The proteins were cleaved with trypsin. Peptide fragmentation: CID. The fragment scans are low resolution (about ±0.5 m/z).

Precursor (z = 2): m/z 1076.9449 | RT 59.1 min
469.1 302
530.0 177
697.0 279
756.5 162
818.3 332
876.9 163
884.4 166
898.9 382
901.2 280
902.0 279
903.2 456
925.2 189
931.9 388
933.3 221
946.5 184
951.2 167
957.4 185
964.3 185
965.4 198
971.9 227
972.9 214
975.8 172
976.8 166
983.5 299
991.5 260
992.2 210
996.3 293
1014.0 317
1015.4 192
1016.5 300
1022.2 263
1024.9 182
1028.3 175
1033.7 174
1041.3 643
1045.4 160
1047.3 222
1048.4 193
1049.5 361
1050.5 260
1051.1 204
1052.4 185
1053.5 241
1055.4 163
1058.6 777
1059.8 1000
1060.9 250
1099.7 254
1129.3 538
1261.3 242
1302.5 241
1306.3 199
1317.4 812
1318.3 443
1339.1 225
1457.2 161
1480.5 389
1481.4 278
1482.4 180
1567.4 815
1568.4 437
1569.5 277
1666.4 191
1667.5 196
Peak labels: y3 (469.1), y5 (697.0), b9-18 (818.3), y8-18 or a11 (996.3), y8 (1014.0), y9 (1129.3), y11 (1317.4), y11 isotope (1318.3), y12 (1480.5), y12 isotope (1481.4), y13 (1567.4), y13 isotope (1568.4), y14 or b17-18 (1666.4)
Peptide call: GIGDGSVSYGMDDSDDIYMR
Conf.: secure, 99%
Lower-ranked matches: none close
Molecular formula: C88H133N23O36S2; Error: +1.3 ppm; Bond coverage: 7 of 19; Residues whose order the peaks leave open: G1-V7, G10-M11, D13-D15, D16-I17, Y18-R20